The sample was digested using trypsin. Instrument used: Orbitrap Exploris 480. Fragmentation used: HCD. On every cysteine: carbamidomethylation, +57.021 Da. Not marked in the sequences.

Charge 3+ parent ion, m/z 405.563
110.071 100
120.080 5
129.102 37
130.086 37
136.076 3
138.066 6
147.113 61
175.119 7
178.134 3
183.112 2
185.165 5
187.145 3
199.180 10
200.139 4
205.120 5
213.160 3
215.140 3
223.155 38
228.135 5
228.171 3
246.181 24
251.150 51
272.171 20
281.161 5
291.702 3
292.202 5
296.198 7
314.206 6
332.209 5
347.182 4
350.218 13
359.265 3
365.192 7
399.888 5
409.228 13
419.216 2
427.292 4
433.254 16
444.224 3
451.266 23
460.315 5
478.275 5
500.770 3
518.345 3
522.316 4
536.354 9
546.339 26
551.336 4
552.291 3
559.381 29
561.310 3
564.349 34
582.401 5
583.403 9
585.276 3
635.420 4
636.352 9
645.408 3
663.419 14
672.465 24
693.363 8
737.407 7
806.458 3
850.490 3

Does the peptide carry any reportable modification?
No modifications to list.

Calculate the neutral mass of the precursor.
The m/z less the proton mass (1.00728), all multiplied by 3, is 1213.667 Da.

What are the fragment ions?
y1 +R: 175.119
y2 +P: 272.171
y3 +H: 409.228
y3 2+: 205.120
y4 +I: 522.316
y5 +N: 636.352
y6 +T: 737.407
y7 +L: 850.490
b2 +HL: 251.150
b3 +N: 365.192
b4 +L: 478.275
b6 +TN: 693.363
b6 2+: 347.182
b7 +I: 806.458
b5-H2O: 561.310
b5-H2O 2+: 281.161
a2: 223.155
prec-NH3 3+: 399.888
immonium H: 110.071

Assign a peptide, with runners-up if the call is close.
{"HLNLTNIHPR": "99%"}
Further peaks fit a co-eluting peptide: HLVTIVK, 2+, precursor 405.27. Ions: y1 147.113, y2 246.181, b3 350.218, y3 359.265, b4 451.266, y4 460.315, y5 559.381, b5 564.349, b6 663.419, y6 672.465